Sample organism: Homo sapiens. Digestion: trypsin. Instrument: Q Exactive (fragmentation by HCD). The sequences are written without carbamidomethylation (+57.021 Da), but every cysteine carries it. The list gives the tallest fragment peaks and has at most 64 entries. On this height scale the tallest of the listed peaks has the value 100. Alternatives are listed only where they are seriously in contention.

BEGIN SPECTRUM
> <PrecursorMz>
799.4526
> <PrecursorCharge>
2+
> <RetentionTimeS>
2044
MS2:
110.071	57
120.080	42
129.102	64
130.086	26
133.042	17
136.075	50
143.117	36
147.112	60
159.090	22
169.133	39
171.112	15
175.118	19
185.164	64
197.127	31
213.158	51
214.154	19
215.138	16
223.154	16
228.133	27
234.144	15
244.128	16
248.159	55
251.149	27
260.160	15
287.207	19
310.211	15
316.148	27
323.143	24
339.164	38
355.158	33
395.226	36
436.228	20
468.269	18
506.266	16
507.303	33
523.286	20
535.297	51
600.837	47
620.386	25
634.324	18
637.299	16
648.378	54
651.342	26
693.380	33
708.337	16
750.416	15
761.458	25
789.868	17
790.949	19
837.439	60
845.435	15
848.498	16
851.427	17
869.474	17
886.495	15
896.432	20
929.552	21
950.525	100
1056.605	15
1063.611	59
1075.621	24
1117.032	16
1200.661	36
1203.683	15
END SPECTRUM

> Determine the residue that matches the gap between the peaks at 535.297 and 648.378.
The match is leucine or isoleucine (L/I): gap 113.081, residue mass 113.084.

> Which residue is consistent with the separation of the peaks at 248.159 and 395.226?
The spacing of 147.067 matches phenylalanine (F), whose residue mass is 147.068.

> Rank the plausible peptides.
LVGQHILSVQQFTK - 99%

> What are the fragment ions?
110.071: imm(H); 120.080: imm(F); 129.102: y1-H2O; 130.086: y1-NH3; 147.112: y1; 185.164: a2; 213.158: b2; 223.154: HI-CO internal; 228.133: VQ internal; 248.159: y2; 251.149: HI internal; 323.143: GQH internal; 395.226: y3; 436.228: GQHI internal; 506.266: y4-NH3; 507.303: a5; 523.286: y4; 535.297: b5; 600.837: y10²⁺; 620.386: a6; 634.324: y5-NH3; 648.378: b6; 651.342: y5; 693.380: y12²⁺; 750.416: y6; 761.458: b7; 790.949: p-NH3²⁺; 837.439: y7; 848.498: b8; 929.552: b9-H2O; 950.525: y8; 1063.611: y9; 1075.621: b10; 1200.661: y10; 1203.683: b11